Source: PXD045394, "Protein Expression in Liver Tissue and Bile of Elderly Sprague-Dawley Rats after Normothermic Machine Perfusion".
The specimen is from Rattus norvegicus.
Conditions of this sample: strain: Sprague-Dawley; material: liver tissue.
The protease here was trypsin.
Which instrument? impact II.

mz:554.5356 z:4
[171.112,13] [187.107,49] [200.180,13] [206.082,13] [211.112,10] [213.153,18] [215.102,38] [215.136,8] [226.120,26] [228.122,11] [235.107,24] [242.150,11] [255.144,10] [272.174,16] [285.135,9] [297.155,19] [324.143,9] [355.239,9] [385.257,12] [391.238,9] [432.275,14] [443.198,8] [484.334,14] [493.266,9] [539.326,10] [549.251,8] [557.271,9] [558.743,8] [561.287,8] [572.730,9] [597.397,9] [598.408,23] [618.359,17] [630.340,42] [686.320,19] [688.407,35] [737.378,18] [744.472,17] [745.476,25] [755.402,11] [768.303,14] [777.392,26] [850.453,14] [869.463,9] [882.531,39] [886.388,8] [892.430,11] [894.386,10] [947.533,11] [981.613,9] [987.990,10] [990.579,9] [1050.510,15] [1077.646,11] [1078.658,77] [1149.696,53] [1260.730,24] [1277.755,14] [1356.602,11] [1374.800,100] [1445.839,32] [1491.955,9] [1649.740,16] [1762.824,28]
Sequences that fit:
* AGLLVLNYSHDYNHWLATK (prob. 0.80)
Fragment annotation:
[171.112,13](?) [187.107,49](?) [200.180,13](?) [206.082,13](?) [211.112,10](?) [213.153,18](?) [215.102,38](?) [215.136,8](?) [226.120,26](?) [228.122,11](?) [235.107,24](?) [242.150,11](b3) [255.144,10](?) [272.174,16](?) [285.135,9](?) [297.155,19](?) [324.143,9](?) [355.239,9](b4) [385.257,12](?) [391.238,9](?) [432.275,14](y4) [443.198,8](?) [484.334,14](?) [493.266,9](?) [539.326,10](?) [549.251,8](?) [557.271,9](?) [558.743,8](?) [561.287,8](?) [572.730,9](?) [597.397,9](?) [598.408,23](?) [618.359,17](y5) [630.340,42](?) [686.320,19](y11++) [688.407,35](?) [737.378,18](?) [744.472,17](?) [745.476,25](?) [755.402,11](?) [768.303,14](?) [777.392,26](?) [850.453,14](?) [869.463,9](y7) [882.531,39](?) [886.388,8](?) [892.430,11](b15++) [894.386,10](?) [947.533,11](?) [981.613,9](?) [987.990,10](?) [990.579,9](?) [1050.510,15](?) [1077.646,11](?) [1078.658,77](?) [1149.696,53](?) [1260.730,24](?) [1277.755,14](?) [1356.602,11](?) [1374.800,100](?) [1445.839,32](?) [1491.955,9](?) [1649.740,16](?) [1762.824,28](?)